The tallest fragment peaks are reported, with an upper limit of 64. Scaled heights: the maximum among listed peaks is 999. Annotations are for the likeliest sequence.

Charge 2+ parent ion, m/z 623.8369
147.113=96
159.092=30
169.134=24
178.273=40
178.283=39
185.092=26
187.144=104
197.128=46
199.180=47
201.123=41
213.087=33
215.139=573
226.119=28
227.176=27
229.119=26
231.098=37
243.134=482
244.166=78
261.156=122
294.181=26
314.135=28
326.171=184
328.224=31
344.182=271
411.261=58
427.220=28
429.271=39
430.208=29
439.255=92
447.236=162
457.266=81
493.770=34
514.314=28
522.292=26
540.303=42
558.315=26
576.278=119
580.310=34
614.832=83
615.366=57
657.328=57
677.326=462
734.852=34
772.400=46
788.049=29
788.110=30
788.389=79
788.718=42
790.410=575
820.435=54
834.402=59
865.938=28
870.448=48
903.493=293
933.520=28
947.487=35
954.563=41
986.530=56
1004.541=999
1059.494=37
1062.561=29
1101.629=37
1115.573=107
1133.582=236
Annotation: y(1) +K 147.113, y(2) +N 261.156, y(3) +W 447.236, y(4) +E 576.278, y(5) +T 677.326, y(6) +L 790.410, y(7) +L 903.493, y(8) +T 1004.541, y(9) +E 1133.582, b(2) +IE 243.134, b(3) +T 344.182, b(4) +L 457.266, y(3)-NH3 430.208, y(6)-H2O 772.400, y(8)-H2O++ 493.770, y(9)-H2O 1115.573, b(3)-H2O 326.171, b(4)-H2O 439.255, a(2) 215.139, a(4) 429.271, precursor-H2O++ 614.832, internal LL-CO 199.180, internal ET-H2O 213.087, internal LL 227.176, internal ET 231.098, internal TLL 328.224, imm(W) 159.092
ID: IETLLTEWNK
Probability correct: 99%
Calculated monoisotopic mass: 1245.6605 Da; Mass error: -1.0 ppm; Intensity explained: 78%; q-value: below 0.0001; Neutral mass: 1245.659 Da; Stretches of unproven order: none

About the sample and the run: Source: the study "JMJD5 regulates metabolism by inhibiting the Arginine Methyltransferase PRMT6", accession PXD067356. Organisms in this study: Homo sapiens and Mus musculus. Experimental condition: genotype: JMJD5 catalytically dead mutant. enzyme=trypsin. Instrument: Orbitrap Fusion Lumos, HCD.